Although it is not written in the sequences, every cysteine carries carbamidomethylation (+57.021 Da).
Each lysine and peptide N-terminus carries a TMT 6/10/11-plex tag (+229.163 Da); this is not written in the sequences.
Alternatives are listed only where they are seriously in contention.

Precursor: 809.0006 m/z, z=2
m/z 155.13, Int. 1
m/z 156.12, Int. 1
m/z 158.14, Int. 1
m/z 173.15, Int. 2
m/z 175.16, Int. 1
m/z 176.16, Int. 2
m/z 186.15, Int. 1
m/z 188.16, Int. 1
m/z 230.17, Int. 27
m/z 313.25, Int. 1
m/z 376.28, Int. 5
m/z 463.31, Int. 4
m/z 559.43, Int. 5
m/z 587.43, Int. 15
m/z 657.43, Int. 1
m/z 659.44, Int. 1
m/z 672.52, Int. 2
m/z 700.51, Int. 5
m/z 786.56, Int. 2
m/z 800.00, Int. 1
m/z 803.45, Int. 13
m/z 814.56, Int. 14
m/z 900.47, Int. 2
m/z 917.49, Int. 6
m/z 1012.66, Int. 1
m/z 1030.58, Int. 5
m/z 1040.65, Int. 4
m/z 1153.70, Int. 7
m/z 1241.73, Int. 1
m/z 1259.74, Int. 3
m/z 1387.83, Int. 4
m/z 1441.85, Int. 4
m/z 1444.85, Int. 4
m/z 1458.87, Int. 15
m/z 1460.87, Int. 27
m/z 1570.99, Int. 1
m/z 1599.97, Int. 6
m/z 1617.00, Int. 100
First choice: KINPENSK
Est. probability: 0.99
Elemental formula: C63[13C]12H128N15[15N]3O20; Calculated mass: 1615.9866 Da; Protein: Nuclear migration protein nudC (NUDC, Q9Y266); Organism: Homo sapiens; Stretches of unproven order: P4-E5
Peak annotations: y1 at 376.28 | y2 at 463.31 | y5 at 803.45 | y6 at 917.49 | y7 at 1030.58 | b1 at 587.43 | b2 at 700.51 | b3 at 814.56 | b5 at 1040.65 | b7 at 1241.73 | y6-NH3 at 900.47 | a1 at 559.43 | a2 at 672.52 | a3 at 786.56 | a5 at 1012.66 | prec-H2O^2 at 800.00 | prec at 1617.00 | cleaved tag at 230.17

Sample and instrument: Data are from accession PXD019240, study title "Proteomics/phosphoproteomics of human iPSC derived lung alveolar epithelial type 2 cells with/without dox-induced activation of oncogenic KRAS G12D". Sample: Homo sapiens. Sample details: strain: iPSC line with NKX2-1 GFP and SFTPC tdTomato reporters; material: iPSC-derived alveolar epithelial type 2 cells; genotype: doxycycline-inducible KRAS G12D in AAVS1; extract: whole proteome; tmt mix: doxycycline vs vehicle. The enzyme used for digestion was trypsin. The instrument in this experiment was Q Exactive HF-X. Fragment m/z values are singly charged equivalents where a charge could be assigned, and as recorded otherwise.